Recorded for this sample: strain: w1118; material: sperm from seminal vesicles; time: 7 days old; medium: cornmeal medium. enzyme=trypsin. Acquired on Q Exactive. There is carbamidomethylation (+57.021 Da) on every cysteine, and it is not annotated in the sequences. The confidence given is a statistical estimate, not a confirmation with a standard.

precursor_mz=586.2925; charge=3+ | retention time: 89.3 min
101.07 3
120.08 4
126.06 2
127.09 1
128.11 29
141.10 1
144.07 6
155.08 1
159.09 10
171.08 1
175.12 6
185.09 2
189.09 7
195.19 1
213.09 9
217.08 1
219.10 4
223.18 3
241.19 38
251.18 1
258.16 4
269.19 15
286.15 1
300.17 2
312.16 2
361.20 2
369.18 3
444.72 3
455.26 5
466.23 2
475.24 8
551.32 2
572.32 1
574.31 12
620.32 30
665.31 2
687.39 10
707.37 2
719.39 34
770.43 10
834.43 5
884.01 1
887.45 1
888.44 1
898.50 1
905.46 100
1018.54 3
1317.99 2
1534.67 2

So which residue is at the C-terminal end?
Arginine, i.e. R.

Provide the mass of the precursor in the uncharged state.
Multiplying (m/z − 1.00728) by 3 gives a neutral mass of 1755.856 Da.

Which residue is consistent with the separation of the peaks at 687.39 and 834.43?
A residue mass of 147.04, that of methionine (M) with oxidation, matches the observed gap of 147.04.

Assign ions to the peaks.
574.31 (y(4)), 159.09 (W immonium), 687.39 (y(5)), 770.43 (y(6)-CH4SO), 475.24 (y(3)), 189.09 (a(2)), 175.12 (y(1)), 834.43 (y(6)), 101.07 (Q immonium), 361.20 (y(2)), 217.08 (b(2))

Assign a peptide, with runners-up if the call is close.
DTPDVGPLQM(+15.99)LVNWR
Confidence: 0.99
Alternative assignments: none

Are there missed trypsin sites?
Zero missed sites.